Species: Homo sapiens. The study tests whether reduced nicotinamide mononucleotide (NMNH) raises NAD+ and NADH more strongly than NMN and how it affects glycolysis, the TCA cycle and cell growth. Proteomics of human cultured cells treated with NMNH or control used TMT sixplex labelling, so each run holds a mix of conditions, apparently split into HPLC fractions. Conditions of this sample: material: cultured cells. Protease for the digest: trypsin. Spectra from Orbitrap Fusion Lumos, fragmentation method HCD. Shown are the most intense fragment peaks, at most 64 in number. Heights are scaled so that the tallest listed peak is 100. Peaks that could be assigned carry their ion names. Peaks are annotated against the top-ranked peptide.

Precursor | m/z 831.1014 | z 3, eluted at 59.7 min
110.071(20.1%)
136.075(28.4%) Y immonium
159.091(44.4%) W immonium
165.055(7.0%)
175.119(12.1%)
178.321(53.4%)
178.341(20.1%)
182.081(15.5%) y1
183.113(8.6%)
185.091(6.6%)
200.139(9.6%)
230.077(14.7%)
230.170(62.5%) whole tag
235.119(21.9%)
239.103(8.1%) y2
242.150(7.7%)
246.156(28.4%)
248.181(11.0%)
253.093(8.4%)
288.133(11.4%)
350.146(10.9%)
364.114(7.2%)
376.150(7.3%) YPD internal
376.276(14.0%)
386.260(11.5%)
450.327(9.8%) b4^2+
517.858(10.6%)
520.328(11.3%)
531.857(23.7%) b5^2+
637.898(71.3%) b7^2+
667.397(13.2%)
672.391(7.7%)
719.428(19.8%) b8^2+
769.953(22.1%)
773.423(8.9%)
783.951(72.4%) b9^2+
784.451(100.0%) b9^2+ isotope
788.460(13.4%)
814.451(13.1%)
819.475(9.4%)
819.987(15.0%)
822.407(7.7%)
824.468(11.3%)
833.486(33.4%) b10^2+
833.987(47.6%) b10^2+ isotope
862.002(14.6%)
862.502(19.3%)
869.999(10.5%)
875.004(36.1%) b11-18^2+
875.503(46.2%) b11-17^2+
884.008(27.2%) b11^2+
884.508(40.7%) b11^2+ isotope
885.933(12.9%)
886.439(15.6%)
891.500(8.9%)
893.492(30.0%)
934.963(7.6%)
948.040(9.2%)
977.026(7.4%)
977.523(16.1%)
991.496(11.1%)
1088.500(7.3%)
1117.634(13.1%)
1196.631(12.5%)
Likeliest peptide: IK(+229.16)AK(+229.16)YPDYEVTWANDGY (prob. 99%)
Modifications: a TMT 6/10/11-plex tag on K2 and a TMT 6/10/11-plex tag on K4
Molecular formula: C111[13C]8H173N23[15N]2O33
Calculated mass: 2490.2837 Da
From protein: 14 kDa phosphohistidine phosphatase (PHPT1, Q9NRX4)
Stretches of unproven order: I1-K4, P6-D7, W12-D15